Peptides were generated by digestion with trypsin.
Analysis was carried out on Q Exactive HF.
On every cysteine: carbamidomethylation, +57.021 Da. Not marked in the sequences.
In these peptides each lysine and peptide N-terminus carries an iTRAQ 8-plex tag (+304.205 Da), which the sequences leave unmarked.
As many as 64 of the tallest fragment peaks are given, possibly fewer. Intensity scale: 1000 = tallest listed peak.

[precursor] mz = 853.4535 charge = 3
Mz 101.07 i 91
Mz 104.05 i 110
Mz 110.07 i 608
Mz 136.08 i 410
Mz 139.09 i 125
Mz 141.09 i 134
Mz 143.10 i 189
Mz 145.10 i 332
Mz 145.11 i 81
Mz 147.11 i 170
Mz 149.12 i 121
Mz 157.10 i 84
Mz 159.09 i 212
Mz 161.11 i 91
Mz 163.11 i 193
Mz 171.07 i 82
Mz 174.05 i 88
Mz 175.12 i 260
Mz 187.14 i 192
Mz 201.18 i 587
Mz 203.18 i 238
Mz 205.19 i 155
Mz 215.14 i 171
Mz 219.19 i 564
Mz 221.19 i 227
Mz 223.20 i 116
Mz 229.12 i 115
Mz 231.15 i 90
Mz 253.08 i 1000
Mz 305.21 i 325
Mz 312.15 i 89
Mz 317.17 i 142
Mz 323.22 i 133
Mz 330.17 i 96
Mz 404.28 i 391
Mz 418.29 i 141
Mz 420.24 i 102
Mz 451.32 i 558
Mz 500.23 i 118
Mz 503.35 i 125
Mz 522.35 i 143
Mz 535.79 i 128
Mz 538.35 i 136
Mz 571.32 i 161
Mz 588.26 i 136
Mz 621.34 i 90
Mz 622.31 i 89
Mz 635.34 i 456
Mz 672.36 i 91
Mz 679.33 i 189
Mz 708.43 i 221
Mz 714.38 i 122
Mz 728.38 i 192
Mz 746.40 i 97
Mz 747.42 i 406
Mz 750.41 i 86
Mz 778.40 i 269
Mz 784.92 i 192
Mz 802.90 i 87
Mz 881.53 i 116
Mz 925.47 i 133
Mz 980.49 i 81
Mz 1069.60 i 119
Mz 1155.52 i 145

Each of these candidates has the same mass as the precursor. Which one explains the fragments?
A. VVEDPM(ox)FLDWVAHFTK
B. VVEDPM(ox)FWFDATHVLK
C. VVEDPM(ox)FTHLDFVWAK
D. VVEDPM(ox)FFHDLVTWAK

VVEDPM(ox)FTHLDFVWAK, choice C.

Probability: 99%
Matched peaks: 110.07 (imm(H)), 451.32 (y1), 747.42 (b4), 404.28 (b1), 708.43 (y3), 159.09 (imm(W)), 522.35 (y2), 503.35 (b2), 1069.60 (y6), 104.05 (imm(M)), 802.90 (b11++)